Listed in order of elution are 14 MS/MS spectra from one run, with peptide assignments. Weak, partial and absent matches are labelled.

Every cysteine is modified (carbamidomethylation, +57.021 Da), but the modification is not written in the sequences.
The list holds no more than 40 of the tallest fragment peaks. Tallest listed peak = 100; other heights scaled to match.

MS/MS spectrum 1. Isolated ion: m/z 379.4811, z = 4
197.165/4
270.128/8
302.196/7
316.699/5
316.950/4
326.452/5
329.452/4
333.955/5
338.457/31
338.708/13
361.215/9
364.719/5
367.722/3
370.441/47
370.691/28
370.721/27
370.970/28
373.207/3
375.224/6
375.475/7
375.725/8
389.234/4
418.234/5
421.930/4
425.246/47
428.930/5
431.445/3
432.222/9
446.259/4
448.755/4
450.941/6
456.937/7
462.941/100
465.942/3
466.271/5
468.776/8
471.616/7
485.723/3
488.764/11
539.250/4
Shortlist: {"KIAVRPERRRSF": 0.25}
Fragment matches:
462.941  y11+++
425.246  y10+++
361.215  y5++
375.725  p-NH3++++ 2nd isotope
375.475  p-NH3++++ isotope
375.224  p-NH3++++
389.234  b7-NH3++

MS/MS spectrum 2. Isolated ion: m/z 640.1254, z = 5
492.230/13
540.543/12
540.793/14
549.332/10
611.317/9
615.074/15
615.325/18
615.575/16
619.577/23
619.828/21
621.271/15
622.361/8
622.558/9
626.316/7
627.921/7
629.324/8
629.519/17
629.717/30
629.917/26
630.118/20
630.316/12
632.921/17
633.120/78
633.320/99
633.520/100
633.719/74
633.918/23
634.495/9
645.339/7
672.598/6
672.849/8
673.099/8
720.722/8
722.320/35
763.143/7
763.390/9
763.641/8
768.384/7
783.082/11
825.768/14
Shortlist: {"KAKLALKEGSRDSADKDM[Oxidation]VVSTQTEEKSE": 0.60}
Fragment matches:
722.320  y6
621.271  y5
825.768  b23+++
492.230  y4
783.082  b22+++

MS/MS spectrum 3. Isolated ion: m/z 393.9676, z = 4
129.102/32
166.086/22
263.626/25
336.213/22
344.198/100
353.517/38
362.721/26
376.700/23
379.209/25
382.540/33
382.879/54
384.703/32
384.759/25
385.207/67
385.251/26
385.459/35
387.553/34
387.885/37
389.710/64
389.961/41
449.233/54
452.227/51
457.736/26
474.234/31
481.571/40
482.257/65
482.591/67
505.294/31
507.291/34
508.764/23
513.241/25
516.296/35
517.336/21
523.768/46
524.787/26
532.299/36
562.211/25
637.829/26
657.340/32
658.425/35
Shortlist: {"KVAEDSAKGLVHRY": 0.35}
Fragment matches:
344.198  y5++
482.591  y13+++ isotope
482.257  y13+++
389.710  p-NH3++++
449.233  y12+++
389.961  p-NH3++++ isotope
382.540  y10+++
637.829  y11++
263.626  b5-NH3++

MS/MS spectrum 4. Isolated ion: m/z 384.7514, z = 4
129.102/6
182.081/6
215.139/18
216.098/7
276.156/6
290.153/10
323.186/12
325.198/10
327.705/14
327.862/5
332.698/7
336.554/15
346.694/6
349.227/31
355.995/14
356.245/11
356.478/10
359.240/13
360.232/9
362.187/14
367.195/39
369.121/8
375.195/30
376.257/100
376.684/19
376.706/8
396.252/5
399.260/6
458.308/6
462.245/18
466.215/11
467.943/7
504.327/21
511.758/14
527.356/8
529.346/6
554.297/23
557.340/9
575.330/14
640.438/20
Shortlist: {"DLRRKLPKAVARL": 0.80}
Fragment matches:
504.327  b8++
336.554  b8+++
355.995  y12++++
359.240  y3
356.245  y12++++ isotope
360.232  b9+++
458.308  y4
529.346  y5

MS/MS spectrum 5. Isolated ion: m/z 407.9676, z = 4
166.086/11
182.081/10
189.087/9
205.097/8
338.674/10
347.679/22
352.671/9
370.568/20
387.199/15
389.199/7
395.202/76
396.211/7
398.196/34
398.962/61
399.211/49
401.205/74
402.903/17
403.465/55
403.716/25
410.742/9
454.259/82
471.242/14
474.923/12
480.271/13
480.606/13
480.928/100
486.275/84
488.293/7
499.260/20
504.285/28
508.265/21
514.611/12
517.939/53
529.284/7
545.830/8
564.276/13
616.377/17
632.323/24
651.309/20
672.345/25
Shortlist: {"STGKNSFSGLARRTF": 0.85}
Fragment matches:
480.928  y13+++
454.259  y8++
403.465  p-H2O++++
403.716  p-NH3++++
387.199  GKNS internal
514.611  y14+++
166.086  y1
352.671  b7-H2O++
410.742  y7++
189.087  b2

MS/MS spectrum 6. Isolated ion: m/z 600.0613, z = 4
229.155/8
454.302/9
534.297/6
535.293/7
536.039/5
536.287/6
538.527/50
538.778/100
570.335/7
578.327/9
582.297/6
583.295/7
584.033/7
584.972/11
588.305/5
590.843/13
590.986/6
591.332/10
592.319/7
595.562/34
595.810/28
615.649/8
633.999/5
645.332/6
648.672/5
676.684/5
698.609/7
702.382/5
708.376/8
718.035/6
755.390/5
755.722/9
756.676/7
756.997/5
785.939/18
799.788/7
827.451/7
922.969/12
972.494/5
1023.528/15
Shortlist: {"NAQLERERQEALAAATGGGAAAGGK": 0.60}
Fragment matches:
595.562  p-H2O++++
595.810  p-NH3++++
584.972  b16+++
645.332  y9
755.390  b13++
588.305  y8

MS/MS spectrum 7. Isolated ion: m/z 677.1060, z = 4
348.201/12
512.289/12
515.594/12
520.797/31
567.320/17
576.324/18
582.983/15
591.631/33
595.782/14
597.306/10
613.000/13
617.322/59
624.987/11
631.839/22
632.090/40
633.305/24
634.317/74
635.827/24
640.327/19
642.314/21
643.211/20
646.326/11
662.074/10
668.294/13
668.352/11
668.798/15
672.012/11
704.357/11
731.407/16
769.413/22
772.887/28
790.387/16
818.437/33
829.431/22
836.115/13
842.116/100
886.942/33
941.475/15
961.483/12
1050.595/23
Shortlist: {"GVKKAHLM[Oxidation]EVQVNGGTVAQKVDFAY": 0.60}
Fragment matches:
842.116  b24+++
818.437  b23+++
769.413  b22+++
790.387  y15-NH3++
941.475  y8

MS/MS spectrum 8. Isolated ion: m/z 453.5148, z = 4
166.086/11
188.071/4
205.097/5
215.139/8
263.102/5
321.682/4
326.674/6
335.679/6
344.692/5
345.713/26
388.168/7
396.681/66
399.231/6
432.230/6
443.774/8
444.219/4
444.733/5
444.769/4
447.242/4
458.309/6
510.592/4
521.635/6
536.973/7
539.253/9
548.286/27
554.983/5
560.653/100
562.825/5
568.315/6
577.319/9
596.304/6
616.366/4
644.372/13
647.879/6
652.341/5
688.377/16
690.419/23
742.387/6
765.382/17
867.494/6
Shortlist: {"ALRKVADLQEAVKGEAL": 0.70}
Fragment matches:
560.653  b16+++
536.973  b15+++
647.879  b12++
399.231  b11+++
562.825  b10++
616.366  y6

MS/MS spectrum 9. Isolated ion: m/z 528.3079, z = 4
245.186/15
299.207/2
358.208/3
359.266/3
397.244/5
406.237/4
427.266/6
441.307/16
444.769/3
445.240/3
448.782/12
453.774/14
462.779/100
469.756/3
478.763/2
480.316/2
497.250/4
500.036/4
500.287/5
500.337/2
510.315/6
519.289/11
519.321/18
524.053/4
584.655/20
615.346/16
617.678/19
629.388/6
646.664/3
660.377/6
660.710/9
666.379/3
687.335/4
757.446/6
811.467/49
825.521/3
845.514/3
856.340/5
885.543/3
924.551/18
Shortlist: unassigned

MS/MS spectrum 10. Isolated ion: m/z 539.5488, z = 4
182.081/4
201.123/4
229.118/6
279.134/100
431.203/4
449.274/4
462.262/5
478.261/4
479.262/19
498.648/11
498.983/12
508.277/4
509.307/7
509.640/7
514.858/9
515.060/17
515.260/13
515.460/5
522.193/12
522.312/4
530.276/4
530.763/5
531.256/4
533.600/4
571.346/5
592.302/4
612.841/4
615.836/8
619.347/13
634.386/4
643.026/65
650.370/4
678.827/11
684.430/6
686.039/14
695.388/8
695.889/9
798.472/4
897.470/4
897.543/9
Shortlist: {"VEAPRSTEELAVIGRETKGL": 0.80}
Fragment matches:
643.026  y18+++
686.039  y19+++
619.347  y17+++
229.118  b2
592.302  b11++
201.123  a2
522.312  y10++

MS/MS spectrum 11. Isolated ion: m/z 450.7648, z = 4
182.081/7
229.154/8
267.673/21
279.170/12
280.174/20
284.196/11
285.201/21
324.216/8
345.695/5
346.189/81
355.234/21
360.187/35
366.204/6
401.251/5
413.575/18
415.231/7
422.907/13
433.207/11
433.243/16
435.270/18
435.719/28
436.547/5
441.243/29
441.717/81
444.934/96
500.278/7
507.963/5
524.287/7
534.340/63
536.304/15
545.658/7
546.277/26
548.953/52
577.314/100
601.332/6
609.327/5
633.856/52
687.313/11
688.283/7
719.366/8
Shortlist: {"INTAKKDEVPGIVRLF": 0.75, "AERLLVLEGDGLVRLF": 0.15}
The fragments do not clearly separate these candidates.
Fragment matches, taking the likeliest candidate:
577.314  b11++
534.340  y4
633.856  b12++
267.673  y4++
435.270  y3
422.907  b12+++
279.170  y2
324.216  y5++
415.231  NTAK internal
500.278  b9++
545.658  b15+++
366.204  b10+++
401.251  y7++
507.963  b14+++

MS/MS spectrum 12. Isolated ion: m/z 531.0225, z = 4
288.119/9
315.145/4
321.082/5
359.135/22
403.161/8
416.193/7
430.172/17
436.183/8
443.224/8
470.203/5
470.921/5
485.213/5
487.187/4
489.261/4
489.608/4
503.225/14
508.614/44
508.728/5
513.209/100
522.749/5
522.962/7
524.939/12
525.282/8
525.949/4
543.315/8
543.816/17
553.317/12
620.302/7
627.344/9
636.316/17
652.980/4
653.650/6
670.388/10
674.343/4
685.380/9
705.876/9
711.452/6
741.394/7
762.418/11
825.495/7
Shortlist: {"SAAAAATGAAAGATTARPPSPQQP": 0.15, "TLRPCDASDTRQRLVFW": 0.15}
The fragments do not clearly separate these candidates.
Fragment matches, taking the likeliest candidate:
443.224  b6
489.261  y9++

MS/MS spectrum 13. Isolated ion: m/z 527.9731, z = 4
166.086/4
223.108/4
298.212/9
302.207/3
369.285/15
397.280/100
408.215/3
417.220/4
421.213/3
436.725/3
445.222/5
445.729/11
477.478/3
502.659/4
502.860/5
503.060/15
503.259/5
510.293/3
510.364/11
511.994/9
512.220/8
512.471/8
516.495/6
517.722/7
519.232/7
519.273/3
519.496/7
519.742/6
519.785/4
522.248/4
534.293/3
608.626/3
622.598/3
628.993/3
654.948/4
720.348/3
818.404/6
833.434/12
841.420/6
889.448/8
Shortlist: no confident match

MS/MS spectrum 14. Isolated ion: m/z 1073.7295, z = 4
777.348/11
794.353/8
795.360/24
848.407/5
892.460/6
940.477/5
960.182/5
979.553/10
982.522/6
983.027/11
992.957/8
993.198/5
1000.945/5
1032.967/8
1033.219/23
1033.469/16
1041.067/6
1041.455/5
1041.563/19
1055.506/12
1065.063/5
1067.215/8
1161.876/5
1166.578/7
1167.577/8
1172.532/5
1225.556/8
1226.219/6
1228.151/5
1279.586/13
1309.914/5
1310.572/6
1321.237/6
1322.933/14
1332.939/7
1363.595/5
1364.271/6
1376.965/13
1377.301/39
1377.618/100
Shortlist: unknown

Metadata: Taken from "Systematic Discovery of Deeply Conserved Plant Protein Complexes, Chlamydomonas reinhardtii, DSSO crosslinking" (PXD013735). The sample is from Chlamydomonas reinhardtii. Sample details: run type: fraction series; strain: UTEX 90; material: whole-cell native extract; treatment: DSSO crosslinking (0.5 mM, 1 hour); extract: size exclusion chromatography fraction of native extract; fraction: SEC fraction 14. Proteins were proteolysed with chymotrypsin. Note that the data were acquired on Orbitrap Fusion Lumos with CID fragmentation.